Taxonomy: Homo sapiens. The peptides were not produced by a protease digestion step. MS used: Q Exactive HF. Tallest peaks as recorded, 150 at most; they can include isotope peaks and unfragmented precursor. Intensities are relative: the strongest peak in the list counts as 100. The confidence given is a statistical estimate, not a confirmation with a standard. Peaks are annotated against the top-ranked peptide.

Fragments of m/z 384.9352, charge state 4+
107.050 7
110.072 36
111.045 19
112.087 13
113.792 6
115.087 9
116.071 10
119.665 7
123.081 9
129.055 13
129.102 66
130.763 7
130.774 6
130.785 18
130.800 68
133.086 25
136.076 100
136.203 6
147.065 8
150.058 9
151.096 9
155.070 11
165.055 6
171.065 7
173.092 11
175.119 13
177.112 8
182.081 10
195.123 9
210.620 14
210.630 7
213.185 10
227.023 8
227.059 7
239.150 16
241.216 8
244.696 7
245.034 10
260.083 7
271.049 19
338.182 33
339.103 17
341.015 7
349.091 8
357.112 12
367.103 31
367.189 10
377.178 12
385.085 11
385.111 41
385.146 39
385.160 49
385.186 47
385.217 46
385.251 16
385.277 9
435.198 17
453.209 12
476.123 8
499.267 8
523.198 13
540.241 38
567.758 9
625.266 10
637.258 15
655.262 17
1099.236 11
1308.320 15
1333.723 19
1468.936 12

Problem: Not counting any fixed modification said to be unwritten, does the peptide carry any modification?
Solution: The answer is no.

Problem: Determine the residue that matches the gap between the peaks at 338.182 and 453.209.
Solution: For a gap of 115.027, the match is aspartate (D), with residue mass 115.027.

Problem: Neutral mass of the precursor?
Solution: 1535.712 Da, where the mass equals 4 times (m/z − 1.00728).

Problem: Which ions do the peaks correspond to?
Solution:
182.081 y1
338.182 y2
453.209 y3
540.241 y4
655.262 y5
435.198 y3-H2O
637.258 y5-H2O
112.087 Imm-R-NH3
136.076 Imm-Y

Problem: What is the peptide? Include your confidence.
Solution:
  KYRDRYDSDRY - confident, 99%

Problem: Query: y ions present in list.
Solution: y1, y2, y3, y4 and y5.

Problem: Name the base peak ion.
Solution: That's Imm-Y at m/z 136.076, in other words the immonium ion of tyrosine.